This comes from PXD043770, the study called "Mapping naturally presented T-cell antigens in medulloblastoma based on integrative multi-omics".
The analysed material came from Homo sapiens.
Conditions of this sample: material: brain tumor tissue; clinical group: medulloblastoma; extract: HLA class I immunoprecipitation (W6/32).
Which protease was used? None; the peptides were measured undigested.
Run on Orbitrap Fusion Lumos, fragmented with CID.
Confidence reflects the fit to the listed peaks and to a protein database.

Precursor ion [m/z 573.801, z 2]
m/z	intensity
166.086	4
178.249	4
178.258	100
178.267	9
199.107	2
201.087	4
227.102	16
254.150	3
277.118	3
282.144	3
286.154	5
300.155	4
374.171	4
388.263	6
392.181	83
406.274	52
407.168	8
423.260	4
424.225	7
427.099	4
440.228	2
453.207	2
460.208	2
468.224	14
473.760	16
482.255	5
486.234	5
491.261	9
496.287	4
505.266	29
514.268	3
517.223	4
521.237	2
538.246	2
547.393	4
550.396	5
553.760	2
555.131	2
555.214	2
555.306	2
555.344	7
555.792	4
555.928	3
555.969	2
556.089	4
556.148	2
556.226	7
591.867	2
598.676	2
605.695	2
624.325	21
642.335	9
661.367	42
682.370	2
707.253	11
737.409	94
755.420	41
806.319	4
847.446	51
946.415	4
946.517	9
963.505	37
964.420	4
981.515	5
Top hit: EAVWRLPEF
Conf.: near certain
Alternatives: none found
PTMs: none
Calculated monoisotopic mass: 1145.5869 Da
Explained intensity: 66%
Taxon: Homo sapiens
Neutral mass: 1145.587 Da
Order not fixed by the main ion series: E1-A2, P7-E8
Fragment annotation: y(1) (166.086), PE-28 internal (199.107), b(2) (201.087), PE internal (227.102), y(2)-18 (277.118), b(3)-18 (282.144), VW internal (286.154), b(3) (300.155), y(3)-18 (374.171), y(3) (392.181), y(6)^2 (424.225), b(4)-18 (468.224), y(7)^2 (473.760), b(8)-18^2 (482.255), b(4) (486.234), b(8)^2 (491.261), RLPE internal (496.287), y(4) (505.266), VWRL internal (555.344), b(5)-18 (624.325), b(5) (642.335), y(5) (661.367), b(6)-18 (737.409), b(6) (755.420), y(6) (847.446), y(7) (946.517), b(8)-18 (963.505), b(8) (981.515)